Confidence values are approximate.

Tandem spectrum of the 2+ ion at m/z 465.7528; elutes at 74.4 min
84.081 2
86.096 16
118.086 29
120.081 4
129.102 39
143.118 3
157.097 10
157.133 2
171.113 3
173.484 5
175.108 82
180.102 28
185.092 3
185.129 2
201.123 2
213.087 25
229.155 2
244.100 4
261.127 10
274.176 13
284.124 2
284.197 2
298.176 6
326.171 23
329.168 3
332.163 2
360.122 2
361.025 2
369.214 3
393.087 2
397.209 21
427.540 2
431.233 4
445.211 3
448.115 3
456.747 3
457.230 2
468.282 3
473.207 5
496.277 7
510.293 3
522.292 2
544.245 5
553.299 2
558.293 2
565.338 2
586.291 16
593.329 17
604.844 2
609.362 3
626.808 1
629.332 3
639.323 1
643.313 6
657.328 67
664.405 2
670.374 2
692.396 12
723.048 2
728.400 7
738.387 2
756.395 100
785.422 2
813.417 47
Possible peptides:
* LM[Oxidation]PDIAVGV (confident, 99%)
Chemical formula: C41H71N9O13S | Calculated monoisotopic mass: 929.4892 Da | Mass error: +2.0 ppm | Intensity explained: 79% | Cleavages seen: 6 of 8 | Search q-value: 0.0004 | Source protein: BTB/POZ domain-containing protein 7 (BTBD7, Q9P203) | Location: 870-878 | Neutral mass: 929.491 Da | Order not shown by the fragments: L1-M2, P3-D4
Annotated peaks: 86.096 imm L/I | 118.086 y1 | 143.118 int(AV-CO) | 157.097 y2-H2O | 157.133 int(IA-CO) | 171.113 int(AV) | 175.108 y2 | 185.092 int(PD-CO) | 185.129 int(IA) | 213.087 int(PD) | 261.127 b2 | 274.176 y3 | 284.197 int(IAV) | 326.171 int(PDI) | 360.122 int(M[Oxidation]PD) | 397.209 int(PDIA) | 445.211 a4 | 456.747 parent-H2O^2+ | 473.207 b4 | 496.277 int(PDIAV) | 522.292 b5-CH4SO | 553.299 int(PDIAVG) | 558.293 a5 | 586.291 b5 | 593.329 b6-CH4SO | 629.332 a6 | 639.323 b6-H2O | 657.328 b6 | 670.374 y7 | 692.396 b7-CH4SO | 728.400 a7 | 738.387 b7-H2O | 756.395 b7 | 785.422 a8 | 813.417 b8

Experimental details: Source organism: Homo sapiens. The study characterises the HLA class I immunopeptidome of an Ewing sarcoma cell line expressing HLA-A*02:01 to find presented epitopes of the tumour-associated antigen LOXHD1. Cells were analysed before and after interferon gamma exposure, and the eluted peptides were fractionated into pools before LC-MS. The sample: run type: fraction series; strain: SK-N-MC expressing HLA-A*02:01; material: cells; health: Ewing sarcoma; treatment: untreated; extract: HLA class I peptides (bb7.2 immunoprecipitation); fraction: 5. Note that the peptides were measured with no protease digestion. The mass spectrometer used for acquisition was Orbitrap Fusion.